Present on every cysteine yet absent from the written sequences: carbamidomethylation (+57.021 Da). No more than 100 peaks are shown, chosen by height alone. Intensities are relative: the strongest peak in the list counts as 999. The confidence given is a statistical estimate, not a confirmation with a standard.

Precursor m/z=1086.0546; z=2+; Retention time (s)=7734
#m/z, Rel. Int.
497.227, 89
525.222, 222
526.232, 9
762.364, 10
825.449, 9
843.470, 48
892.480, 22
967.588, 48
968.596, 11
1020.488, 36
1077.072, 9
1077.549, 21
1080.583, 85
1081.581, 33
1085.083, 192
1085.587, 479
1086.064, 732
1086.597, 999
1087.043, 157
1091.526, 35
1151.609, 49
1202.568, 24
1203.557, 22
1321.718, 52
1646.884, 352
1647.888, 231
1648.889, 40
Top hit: MNAAHPEVAVAPGQNPGELLR
Reliability: very likely
Modifications: none
Monoisotopic mass: 2170.0953 Da
Bonds covered: 5 of 20
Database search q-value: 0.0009
Protein: Transcriptional regulator, Cro/CI family (PP_0852, Q88PJ8)
Position in protein: 1-21
Neutral mass: 2170.095 Da
Residues whose order the peaks leave open: M1-A4, P6-V8, A9-V10, P12-R21
Matched peaks:
ion	m/z
y(10)	1080.58
y(11) +A	1151.61
y(13) +AV	1321.72
y(16) +PEV	1646.88
y(17)²⁺ +H	892.48
b(5)	525.22
b(10)	1020.49
b(11) +A	1091.53
a(5)	497.23
p-NH3²⁺	1077.55
y(10) iso1	1081.58
y(16) iso1	1647.89
y(16) iso2	1648.89

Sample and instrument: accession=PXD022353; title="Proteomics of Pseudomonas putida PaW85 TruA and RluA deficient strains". The biological material was derived from Pseudomonas putida KT2440. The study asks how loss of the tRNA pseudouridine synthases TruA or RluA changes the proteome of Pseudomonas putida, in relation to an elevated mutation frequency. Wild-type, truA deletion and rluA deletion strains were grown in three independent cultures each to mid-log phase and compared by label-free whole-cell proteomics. Experimental condition: strain: PaW85 (KT2440 isogenic); material: whole cells; genotype: truA deletion; medium: M9 glucose + casamino acids; time: mid-log phase. Digestion was done with trypsin. Recorded on LTQ Orbitrap XL.